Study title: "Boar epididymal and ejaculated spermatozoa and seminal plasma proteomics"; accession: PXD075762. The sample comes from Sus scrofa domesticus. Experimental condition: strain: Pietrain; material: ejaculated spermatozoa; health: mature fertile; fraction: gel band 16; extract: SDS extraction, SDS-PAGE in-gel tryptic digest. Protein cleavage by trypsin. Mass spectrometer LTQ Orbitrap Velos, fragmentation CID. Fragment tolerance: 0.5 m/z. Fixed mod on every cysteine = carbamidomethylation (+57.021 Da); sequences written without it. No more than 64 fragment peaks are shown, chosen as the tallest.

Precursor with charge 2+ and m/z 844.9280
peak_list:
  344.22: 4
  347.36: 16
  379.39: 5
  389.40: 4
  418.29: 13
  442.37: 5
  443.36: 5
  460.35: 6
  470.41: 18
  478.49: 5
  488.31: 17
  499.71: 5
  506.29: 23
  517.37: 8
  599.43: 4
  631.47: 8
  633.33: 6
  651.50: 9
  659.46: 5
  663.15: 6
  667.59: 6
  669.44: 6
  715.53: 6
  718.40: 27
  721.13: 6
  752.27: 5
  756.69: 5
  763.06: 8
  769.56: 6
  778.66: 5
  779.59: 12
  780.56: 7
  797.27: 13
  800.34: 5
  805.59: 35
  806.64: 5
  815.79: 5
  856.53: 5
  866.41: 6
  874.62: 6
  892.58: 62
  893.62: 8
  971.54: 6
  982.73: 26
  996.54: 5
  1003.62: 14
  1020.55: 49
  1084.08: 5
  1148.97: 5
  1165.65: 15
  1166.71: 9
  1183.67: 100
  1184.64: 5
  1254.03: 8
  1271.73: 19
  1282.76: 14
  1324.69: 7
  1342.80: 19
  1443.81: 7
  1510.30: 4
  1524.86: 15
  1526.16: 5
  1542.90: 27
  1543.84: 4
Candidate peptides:
1. GTTFVYQSSSNVATVK, 0.99
Calculated monoisotopic mass: 1687.8417 Da; Mass error: -0.2 ppm; Share of listed intensity explained: 78%; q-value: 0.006; Termini: one end was not made by the enzyme
Annotated peaks: 347.36 (y3), 379.39 (a4), 389.40 (b4-H2O), 418.29 (y4), 478.49 (a5), 488.31 (b5-H2O), 506.29 (b5), 517.37 (y5), 631.47 (y6), 651.50 (b6-H2O), 669.44 (b6), 715.53 (y13++), 718.40 (y7), 769.56 (a7), 779.59 (b7-H2O), 797.27 (b7), 805.59 (y8), 806.64 (y8 isotope), 856.53 (a8), 866.41 (b8-H2O), 874.62 (y9-H2O), 892.58 (y9), 893.62 (y9 isotope), 971.54 (b9), 1003.62 (y10-NH3), 1020.55 (y10), 1165.65 (y11-H2O), 1166.71 (y11-H2O isotope), 1183.67 (y11), 1184.64 (y11 isotope), 1271.73 (b12), 1282.76 (y12), 1324.69 (b13-H2O), 1342.80 (b13), 1443.81 (b14), 1524.86 (b15-H2O), 1542.90 (b15), 1543.84 (b15 isotope)